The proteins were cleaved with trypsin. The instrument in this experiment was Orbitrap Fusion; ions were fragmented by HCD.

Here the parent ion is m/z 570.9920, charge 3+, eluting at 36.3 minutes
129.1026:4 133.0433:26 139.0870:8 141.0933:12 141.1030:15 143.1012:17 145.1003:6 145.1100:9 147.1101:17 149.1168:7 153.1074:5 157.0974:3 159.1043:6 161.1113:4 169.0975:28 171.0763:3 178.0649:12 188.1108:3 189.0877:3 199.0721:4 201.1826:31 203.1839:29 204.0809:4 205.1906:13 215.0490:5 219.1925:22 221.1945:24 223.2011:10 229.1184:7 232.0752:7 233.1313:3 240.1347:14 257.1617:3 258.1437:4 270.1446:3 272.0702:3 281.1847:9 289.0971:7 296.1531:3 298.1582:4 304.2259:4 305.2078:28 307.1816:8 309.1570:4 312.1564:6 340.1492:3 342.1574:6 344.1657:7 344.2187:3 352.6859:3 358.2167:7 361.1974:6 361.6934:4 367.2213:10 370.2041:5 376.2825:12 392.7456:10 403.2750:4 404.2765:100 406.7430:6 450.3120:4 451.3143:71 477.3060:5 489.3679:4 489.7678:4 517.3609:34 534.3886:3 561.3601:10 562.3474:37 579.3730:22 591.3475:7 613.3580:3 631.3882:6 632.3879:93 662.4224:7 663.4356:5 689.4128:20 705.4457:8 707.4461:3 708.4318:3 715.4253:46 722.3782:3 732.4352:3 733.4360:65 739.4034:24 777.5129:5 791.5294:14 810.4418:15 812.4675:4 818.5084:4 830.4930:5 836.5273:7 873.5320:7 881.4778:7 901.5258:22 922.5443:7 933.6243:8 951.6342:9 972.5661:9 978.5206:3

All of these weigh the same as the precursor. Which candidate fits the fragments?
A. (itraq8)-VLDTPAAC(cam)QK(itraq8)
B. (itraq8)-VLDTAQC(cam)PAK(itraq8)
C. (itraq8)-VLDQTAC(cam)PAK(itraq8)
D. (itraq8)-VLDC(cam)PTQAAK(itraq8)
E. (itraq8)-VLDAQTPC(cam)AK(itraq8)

Best fit: A
Matched ions (b and y): 15 for A, 7 for B, 4 for C, 4 for D and 4 for E.

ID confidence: high
Fragment matches: 404.2765 b1, 632.3879 b3, 451.3143 y1, 733.4360 b4, 715.4253 b4-H2O, 562.3474 y2-NH3, 517.3609 b2, 169.0975 int PA, 133.0433 immonium C(cam), 739.4034 y3, 901.5258 b6, 579.3730 y2, 810.4418 y4, 141.1030 int PA-CO, 240.1347 int PAA, 376.2825 a1, 561.3601 y2-H2O, 972.5661 b7, 705.4457 a4, 881.4778 y5, 289.0971 int C(cam)Q, 229.1184 int LD, 873.5320 a6, 232.0752 int AC(cam), 370.2041 y3++, 830.4930 b5, 489.3679 a2, 204.0809 int AC(cam)-CO, 489.7678 y6++, 812.4675 b5-H2O, 361.6934 y3-NH3++, 978.5206 y6, 722.3782 y3-NH3, 270.1446 int TPA